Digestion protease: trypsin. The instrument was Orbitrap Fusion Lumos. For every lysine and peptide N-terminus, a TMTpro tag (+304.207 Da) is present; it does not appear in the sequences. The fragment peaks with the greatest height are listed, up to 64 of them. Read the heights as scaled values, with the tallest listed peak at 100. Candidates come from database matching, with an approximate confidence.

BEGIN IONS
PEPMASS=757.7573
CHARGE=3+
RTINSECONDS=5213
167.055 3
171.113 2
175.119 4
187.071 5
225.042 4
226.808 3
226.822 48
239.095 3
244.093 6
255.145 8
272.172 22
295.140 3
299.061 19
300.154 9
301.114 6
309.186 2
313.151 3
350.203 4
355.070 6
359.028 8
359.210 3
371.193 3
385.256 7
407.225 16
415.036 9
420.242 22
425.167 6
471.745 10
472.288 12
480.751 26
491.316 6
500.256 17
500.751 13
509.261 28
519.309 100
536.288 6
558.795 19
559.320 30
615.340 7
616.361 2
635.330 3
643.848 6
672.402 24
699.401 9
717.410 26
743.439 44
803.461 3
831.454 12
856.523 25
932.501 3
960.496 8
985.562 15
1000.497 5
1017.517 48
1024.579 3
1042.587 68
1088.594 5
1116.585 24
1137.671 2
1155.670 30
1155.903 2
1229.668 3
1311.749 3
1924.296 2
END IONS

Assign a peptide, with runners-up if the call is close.
DVPTNEGVLGEIALSSLPR - 0.99

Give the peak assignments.
- 171.113: internal-LG
- 175.119: y1
- 187.071: internal-EG
- 244.093: internal-NE
- 255.145: y2-NH3
- 272.172: y2
- 295.140: internal-PTN-H2O
- 300.154: internal-LGE
- 301.114: internal-NEG
- 313.151: internal-PTN
- 371.193: internal-GEIA
- 385.256: y3
- 420.242: b1
- 472.288: y4
- 491.316: a2
- 519.309: b2
- 559.320: y5
- 616.361: b3
- 672.402: y6
- 699.401: b4-H2O
- 717.410: b4
- 743.439: y7
- 803.461: a5
- 831.454: b5
- 856.523: y8
- 932.501: a6
- 960.496: b6
- 985.562: y9
- 1000.497: b7-NH3
- 1017.517: b7
- 1024.579: y10-H2O
- 1042.587: y10
- 1088.594: a8
- 1116.585: b8
- 1137.671: y11-H2O
- 1155.670: y11
- 1229.668: b9

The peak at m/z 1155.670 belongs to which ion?
mz=1155.670; ion=y11; description=the last 11 residues (LGEIALSSLPR), charge 1+